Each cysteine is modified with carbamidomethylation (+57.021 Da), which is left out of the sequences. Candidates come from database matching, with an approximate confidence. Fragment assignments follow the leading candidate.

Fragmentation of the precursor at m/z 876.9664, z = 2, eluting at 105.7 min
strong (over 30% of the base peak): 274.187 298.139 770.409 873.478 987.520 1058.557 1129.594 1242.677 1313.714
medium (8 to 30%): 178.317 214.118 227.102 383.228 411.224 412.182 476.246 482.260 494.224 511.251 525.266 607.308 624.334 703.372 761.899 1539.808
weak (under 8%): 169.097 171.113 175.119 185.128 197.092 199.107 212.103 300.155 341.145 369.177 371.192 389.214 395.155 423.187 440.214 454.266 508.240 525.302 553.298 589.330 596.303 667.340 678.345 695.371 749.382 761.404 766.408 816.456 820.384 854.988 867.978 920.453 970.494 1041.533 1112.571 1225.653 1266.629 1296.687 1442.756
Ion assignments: 175.119 y1 +R, 274.187 y2 +V, 389.214 y3 +D, 476.246 y4 +S, 589.330 y5 +L, 703.372 y6 +N, 816.456 y7 +L, 873.478 y8 +G, 987.520 y9 +N, 1058.557 y10 +A, 1129.594 y11 +A, 1242.677 y12 +L, 1313.714 y13 +A, 1442.756 y14 +E, 1539.808 y15 +P, 770.409 y15²⁺, 214.118 b2 +VN, 440.214 b4 +PE, 511.251 b5 +A, 624.334 b6 +L, 695.371 b7 +A, 766.408 b8 +A, 970.494 y9-NH3, 1041.533 y10-NH3, 1112.571 y11-NH3, 1225.653 y12-NH3, 1296.687 y13-NH3, 761.404 y15-H2O²⁺, 761.899 y15-NH3²⁺, 197.092 b2-NH3, 423.187 b4-NH3, 494.224 b5-NH3, 607.308 b6-NH3, 678.345 b7-NH3, 749.382 b8-NH3, 920.453 b10-NH3, 171.113 int. GL, 185.128 int. AL, 199.107 int. PE-CO, 212.103 int. NP, 227.102 int. PE, 298.139 int. PEA, 341.145 int. NPE, 411.224 int. PEAL, 412.182 int. NPEA, 482.260 int. PEALA, 553.298 int. PEALAA
Possible sequences: {"VNPEALAANGLNLSDVR": "firm"}
Mods: none; Molecular formula: C74H125N23O26; Error: +0.9 ppm; Intensity explained: 89%; Measured neutral mass: 1751.918 Da; Order not fixed by the main ion series: V1-N2

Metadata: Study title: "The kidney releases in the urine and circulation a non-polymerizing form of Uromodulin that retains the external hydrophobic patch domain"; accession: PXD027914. The sample: organism: Homo sapiens; method: Orbitrap Fusion Lumos, trypsin digest, EThcD. Proteolytic enzyme: trypsin. Fragmented by HCD.